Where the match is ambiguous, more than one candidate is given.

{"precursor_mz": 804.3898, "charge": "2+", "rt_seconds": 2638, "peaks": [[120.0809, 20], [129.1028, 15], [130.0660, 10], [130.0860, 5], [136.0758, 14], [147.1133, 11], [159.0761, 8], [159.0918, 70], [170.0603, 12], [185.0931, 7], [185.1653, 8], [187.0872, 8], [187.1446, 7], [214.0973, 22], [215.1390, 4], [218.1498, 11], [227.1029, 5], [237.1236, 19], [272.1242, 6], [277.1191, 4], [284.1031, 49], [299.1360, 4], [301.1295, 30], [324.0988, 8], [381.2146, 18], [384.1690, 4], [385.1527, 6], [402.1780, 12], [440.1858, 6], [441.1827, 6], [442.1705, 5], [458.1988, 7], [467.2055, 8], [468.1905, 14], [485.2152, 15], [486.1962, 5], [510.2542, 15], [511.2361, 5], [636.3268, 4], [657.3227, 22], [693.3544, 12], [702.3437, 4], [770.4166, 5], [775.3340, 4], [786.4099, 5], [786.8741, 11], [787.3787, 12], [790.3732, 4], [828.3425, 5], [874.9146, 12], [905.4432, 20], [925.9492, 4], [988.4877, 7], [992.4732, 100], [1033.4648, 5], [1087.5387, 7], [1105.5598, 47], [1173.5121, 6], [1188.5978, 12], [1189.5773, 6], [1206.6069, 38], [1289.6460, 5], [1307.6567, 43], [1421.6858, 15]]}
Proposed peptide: WNTTISTFFEYAK
Assignment confidence: very high
Next best: n/a
Mods: none | Chemical formula: C77H106N16O22 | Mass error: -1.1 ppm | Bonds covered: 11 of 12 | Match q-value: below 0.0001 | Source protein: TonB-dependent receptor plug (Celly_0308, F0RHN4) | Location: 863-875 | Protein's organism: Cellulophaga lytica
Ion assignments:
- 147.1133: y(1)
- 218.1498: y(2)
- 381.2146: y(3)
- 510.2542: y(4)
- 657.3227: y(5)
- 905.4432: y(7)
- 992.4732: y(8)
- 1105.5598: y(9)
- 1206.6069: y(10)
- 1307.6567: y(11)
- 1421.6858: y(12)
- 301.1295: b(2)
- 402.1780: b(3)
- 129.1028: y(1)-H2O
- 130.0860: y(1)-NH3
- 1087.5387: y(9)-H2O
- 1188.5978: y(10)-H2O
- 1189.5773: y(10)-NH3
- 1289.6460: y(11)-H2O
- 702.3437: y(12)-H2O^2
- 284.1031: b(2)-NH3
- 384.1690: b(3)-H2O
- 385.1527: b(3)-NH3
- 485.2152: b(4)-H2O
- 486.1962: b(4)-NH3
- 187.1446: int TI-CO
- 215.1390: int TI
- 277.1191: int FE
- 440.1858: int FEY
- 120.0809: immonium F
- 136.0758: immonium Y
- 159.0918: immonium W

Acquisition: Species in the dataset: Cellulophaga lytica and Pseudosulfitobacter pseudonitzschiae. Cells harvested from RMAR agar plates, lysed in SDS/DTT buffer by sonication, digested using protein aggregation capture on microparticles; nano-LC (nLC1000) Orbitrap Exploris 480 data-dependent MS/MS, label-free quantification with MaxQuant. Sample conditions: material: cells from agar colonies; medium: RMAR agar (1.2% agar). Digestion was done with trypsin. Spectra were acquired by HCD fragmentation; the instrument was Orbitrap Exploris 480.